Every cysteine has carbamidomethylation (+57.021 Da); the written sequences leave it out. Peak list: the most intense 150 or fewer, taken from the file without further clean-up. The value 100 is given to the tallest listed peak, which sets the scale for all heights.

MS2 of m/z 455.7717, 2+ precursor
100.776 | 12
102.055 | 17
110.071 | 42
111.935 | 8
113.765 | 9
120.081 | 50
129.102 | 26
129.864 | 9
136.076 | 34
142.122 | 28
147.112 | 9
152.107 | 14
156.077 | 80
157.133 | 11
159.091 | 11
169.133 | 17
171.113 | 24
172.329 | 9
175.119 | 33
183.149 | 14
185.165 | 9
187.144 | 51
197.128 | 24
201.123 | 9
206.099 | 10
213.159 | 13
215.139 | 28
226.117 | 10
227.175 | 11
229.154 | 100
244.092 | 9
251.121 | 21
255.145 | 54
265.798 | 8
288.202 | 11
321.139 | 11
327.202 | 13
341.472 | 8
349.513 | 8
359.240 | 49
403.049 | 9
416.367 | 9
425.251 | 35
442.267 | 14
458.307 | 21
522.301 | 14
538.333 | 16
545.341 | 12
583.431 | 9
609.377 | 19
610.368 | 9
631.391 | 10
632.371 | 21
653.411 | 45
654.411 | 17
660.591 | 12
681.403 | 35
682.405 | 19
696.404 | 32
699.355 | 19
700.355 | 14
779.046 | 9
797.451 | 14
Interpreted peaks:
110.071 imm. H
156.077 y1+
187.144 a2+
197.128 b2-H2O+
215.139 b2+
255.145 y2+
425.251 y4+
538.333 y5+
609.377 y6+
696.404 y7+
797.451 y8+
Interpretation: LTSALGIVH 99%
Modifications: none | Molecular formula: C41H71N11O12 | Calculated mass: 909.5284 Da | Precursor mass error: +0.5 ppm | Explained intensity: 30% | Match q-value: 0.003 | Precursor neutral mass: 909.529 Da | Peptide ends: one end was not made by the enzyme | Order not fixed by the main ion series: G6-I7

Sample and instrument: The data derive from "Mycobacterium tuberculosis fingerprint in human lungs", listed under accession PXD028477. The study covers Homo sapiens and Mycobacterium tuberculosis H37Rv. Proof-of-concept study testing whether pulmonary tuberculosis can be diagnosed from exhaled breath condensate (EBC) by detecting Mycobacterium tuberculosis lipids, lipoarabinomannan and proteins. Label-free proteomics compared individual EBCs from smear-positive adult TB patients and culture- or smear-positive children with healthy adults, healthy children and adults with bacterial pneumonia, and followed some children during anti-TB treatment. Conditions of this sample: material: exhaled breath condensate; extract: total protein, trypsin digest. The proteins were cleaved with trypsin. For these measurements the instrument was Q Exactive HF-X.